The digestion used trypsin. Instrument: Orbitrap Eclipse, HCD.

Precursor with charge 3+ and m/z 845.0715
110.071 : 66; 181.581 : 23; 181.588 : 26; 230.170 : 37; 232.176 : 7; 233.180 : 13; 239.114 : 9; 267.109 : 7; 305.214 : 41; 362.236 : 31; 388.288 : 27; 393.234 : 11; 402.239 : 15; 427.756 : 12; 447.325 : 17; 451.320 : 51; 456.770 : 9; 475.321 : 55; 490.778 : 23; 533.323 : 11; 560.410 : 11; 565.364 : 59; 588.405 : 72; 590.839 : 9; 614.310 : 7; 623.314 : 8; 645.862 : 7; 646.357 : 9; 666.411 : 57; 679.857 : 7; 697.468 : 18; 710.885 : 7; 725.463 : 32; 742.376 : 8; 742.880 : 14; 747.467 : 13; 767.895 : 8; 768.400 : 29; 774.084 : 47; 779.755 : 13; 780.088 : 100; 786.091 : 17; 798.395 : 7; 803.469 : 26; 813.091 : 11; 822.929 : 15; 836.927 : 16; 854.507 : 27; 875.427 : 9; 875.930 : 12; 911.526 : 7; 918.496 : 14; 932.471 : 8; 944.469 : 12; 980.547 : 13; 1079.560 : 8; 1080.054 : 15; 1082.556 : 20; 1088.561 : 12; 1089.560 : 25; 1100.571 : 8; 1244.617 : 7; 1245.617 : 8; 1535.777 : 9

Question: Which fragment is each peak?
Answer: 451.320 -> y1 | 565.364 -> y2 | 666.411 -> y3 | 803.469 -> y4 | 402.239 -> y4++ | 918.496 -> y5 | 362.236 -> b1 | 475.321 -> b2 | 588.405 -> b3 | 725.463 -> b4 | 854.507 -> b5 | 427.756 -> b5++ | 911.526 -> b6 | 393.234 -> y4-H2O++ | 1244.617 -> y8-H3PO4 | 980.547 -> b7-H3PO4 | 490.778 -> b7-H3PO4++ | 447.325 -> a2 | 560.410 -> a3 | 697.468 -> a4 | 239.114 -> int(HT) | 267.109 -> int(HE) | 110.071 -> imm. H | 305.214 -> whole tag | 1245.617 -> y8-H3PO4 iso1

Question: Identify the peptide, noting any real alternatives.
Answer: [TMTpro]-GLLHEGS[Phospho]LS[Phospho]QEDHTNK[TMTpro]
Probability correct: 0.99

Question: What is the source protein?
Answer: Uncharacterized protein (PF3D7_1138700, Q8IHX8), residues 1412 to 1427.